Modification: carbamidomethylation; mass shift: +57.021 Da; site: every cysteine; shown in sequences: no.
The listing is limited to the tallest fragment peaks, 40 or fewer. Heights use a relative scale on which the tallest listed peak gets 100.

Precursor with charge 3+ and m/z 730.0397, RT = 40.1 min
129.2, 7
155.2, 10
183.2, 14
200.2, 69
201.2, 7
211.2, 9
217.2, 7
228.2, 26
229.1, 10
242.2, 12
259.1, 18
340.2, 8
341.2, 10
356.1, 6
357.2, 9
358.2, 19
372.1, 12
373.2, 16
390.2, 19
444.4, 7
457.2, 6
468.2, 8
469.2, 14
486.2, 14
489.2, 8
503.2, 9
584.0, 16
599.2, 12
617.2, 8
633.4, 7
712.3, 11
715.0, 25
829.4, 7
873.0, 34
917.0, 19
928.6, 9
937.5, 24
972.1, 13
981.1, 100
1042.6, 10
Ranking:
* NLSESNDYVPRPESRPVTK | 0.99
PTMs: none
Monoisotopic mass: 2187.0920 Da
Error: +2.4 ppm
Cleavages seen: 7 of 18
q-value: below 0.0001
Neutral mass: 2187.097 Da
Peak labels:
ion	m/z
y(17)^2	981.1
a(2)	200.2
y(15)^2 or b(15)^2	873.0
b(2)	228.2
y(12)^2	715.0
y(16)^2	937.5
y(10)^2	584.0
y(17)-H2O^2	972.1
y(16)-H2O^2	928.6
b(2)-NH3	211.2
a(6)	617.2
y(1)-H2O	129.2
y(14)^2	829.4
y(11)^2	633.4
y(8)^2	457.2

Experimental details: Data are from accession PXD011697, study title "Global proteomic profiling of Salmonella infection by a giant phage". The sample analysed here came from Salmonella phage SPN3US. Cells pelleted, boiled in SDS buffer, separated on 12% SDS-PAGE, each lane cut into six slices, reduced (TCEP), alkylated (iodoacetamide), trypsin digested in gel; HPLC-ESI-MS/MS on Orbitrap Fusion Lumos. Sample conditions: material: cells; medium: M9CA medium with glucose. Digestion: trypsin. Mass spectrometer used: Orbitrap Fusion Lumos. Expect fragment mass errors of up to 0.5 m/z.